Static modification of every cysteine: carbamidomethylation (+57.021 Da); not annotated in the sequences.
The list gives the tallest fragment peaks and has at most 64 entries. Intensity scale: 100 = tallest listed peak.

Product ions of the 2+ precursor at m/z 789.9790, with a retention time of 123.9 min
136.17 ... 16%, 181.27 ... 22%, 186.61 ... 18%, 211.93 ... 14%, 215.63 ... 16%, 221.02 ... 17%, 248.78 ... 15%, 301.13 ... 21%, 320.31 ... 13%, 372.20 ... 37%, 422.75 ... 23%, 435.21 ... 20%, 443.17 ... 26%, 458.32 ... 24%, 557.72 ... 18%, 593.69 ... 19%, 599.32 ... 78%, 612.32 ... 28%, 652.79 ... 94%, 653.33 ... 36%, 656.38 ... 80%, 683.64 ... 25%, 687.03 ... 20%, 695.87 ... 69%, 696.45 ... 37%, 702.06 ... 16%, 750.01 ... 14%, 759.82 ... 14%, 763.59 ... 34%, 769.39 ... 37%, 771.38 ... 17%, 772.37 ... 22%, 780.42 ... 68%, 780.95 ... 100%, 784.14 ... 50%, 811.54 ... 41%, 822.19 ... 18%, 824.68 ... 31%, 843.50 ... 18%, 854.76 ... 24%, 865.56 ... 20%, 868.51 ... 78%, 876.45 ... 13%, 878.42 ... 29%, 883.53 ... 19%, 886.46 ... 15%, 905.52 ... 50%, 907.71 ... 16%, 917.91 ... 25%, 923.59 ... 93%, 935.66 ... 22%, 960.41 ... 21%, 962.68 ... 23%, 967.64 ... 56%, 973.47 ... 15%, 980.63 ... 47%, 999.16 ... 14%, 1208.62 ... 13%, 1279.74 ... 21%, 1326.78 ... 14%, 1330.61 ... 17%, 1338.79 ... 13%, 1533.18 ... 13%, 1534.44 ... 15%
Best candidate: TSPLNVVVIGGVAAGPK (very high)
Formula: C71H123N19O21; Monoisotopic mass: 1577.9141 Da; Mass error: +18.6 ppm; Share of listed intensity explained: 42%; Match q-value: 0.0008; Protein match: FAD-dependent pyridine nucleotide-disulfide oxidoreductase (dsmv_2697, S7V3F7); Stretches of unproven order: T1-S2, P3-V6, G11-V12, G15-K17
Fragment ions: 301.13 y3, 372.20 y4, 435.21 y10^2+, 443.17 y5, 599.32 y7, 612.32 b6, 656.38 y8, 695.87 y15^2+, 769.39 y9, 780.95 prec-18^2+, 868.51 y10, 905.52 b9-18, 923.59 b9, 967.64 y11, 980.63 b10

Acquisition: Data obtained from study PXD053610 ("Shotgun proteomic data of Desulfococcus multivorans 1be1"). Organism(s): Desulfococcus multivorans DSM 2059. Proteogenomic study of how Desulfobacteraceae sulfate-reducing bacteria achieve nutritional versatility. Desulfococcus multivorans 1be1 was grown on many single substrates (17 conditions), and whole-cell soluble proteomes from three biological replicates per substrate were profiled by shotgun LC-MS/MS to find substrate-specific and constitutive proteins. The sample: strain: 1be1 (DSM 2059); material: cells; extract: whole-cell lysate, tryptic digest (soluble proteins, shotgun). The digest was prepared with trypsin. Spectra from Bruker Daltonics amaZon series. Low-resolution MS/MS; allow 0.5 m/z on fragment masses.